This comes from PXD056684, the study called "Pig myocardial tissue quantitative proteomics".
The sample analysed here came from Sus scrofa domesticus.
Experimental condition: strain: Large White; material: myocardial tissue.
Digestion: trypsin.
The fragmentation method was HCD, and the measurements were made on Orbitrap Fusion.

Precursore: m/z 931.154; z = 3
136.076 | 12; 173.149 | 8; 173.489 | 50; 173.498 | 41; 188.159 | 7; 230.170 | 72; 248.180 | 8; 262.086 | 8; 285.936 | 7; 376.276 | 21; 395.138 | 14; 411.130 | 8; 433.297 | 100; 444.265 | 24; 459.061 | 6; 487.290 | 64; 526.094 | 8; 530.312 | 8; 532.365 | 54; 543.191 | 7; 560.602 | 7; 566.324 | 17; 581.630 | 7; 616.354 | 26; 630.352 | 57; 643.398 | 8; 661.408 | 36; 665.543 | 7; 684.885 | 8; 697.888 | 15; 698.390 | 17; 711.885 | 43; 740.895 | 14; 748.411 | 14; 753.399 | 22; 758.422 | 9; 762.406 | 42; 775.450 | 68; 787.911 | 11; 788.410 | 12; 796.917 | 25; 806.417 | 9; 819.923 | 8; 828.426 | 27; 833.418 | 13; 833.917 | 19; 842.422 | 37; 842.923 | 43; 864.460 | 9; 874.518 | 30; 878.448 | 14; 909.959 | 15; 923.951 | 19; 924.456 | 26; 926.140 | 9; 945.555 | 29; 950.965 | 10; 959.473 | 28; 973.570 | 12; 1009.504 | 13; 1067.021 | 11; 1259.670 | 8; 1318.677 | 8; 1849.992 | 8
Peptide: (tmt)-VDK(tmt)GDTGQYTC(cam)YAVNEVGK(tmt) - 0.99
Formula: C113[13C]12H198N27[15N]3O39S
Calculated mass: 2790.4467 Da
Cleavages seen: 14 of 18
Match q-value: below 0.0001
Fragment annotation:
136.076 | 12 <imm Y>; 173.149 | 8 <?>; 173.489 | 50 <?>; 173.498 | 41 <?>; 188.159 | 7 <?>; 230.170 | 72 <whole tag>; 248.180 | 8 <?>; 262.086 | 8 <TC(cam) internal>; 285.936 | 7 <?>; 376.276 | 21 <y1>; 395.138 | 14 <C(cam)YA internal>; 411.130 | 8 <?>; 433.297 | 100 <y2>; 444.265 | 24 <b2>; 459.061 | 6 <?>; 487.290 | 64 <b5^2+>; 526.094 | 8 <?>; 530.312 | 8 <DK(tmt)G internal>; 532.365 | 54 <y3>; 543.191 | 7 <?>; 560.602 | 7 <?>; 566.324 | 17 <b7^2+>; 581.630 | 7 <?>; 616.354 | 26 <?>; 630.352 | 57 <b8^2+>; 643.398 | 8 <y4-H2O>; 661.408 | 36 <y4>; 665.543 | 7 <?>; 684.885 | 8 <?>; 697.888 | 15 <?>; 698.390 | 17 <?>; 711.885 | 43 <b9^2+>; 740.895 | 14 <?>; 748.411 | 14 <?>; 753.399 | 22 <b10-H2O^2+>; 758.422 | 9 <y5-NH3>; 762.406 | 42 <b10^2+>; 775.450 | 68 <y5>; 787.911 | 11 <?>; 788.410 | 12 <?>; 796.917 | 25 <?>; 806.417 | 9 <?>; 819.923 | 8 <?>; 828.426 | 27 <?>; 833.418 | 13 <b11-H2O^2+>; 833.917 | 19 <b11-NH3^2+>; 842.422 | 37 <b11^2+>; 842.923 | 43 <b11^2+ isotope>; 864.460 | 9 <?>; 874.518 | 30 <y6>; 878.448 | 14 <?>; 909.959 | 15 <?>; 923.951 | 19 <b12^2+>; 924.456 | 26 <b12^2+ isotope>; 926.140 | 9 <?>; 945.555 | 29 <y7>; 950.965 | 10 <b13-NH3^2+>; 959.473 | 28 <b13^2+>; 973.570 | 12 <b5>; 1009.504 | 13 <?>; 1067.021 | 11 <?>; 1259.670 | 8 <?>; 1318.677 | 8 <?>; 1849.992 | 8 <?>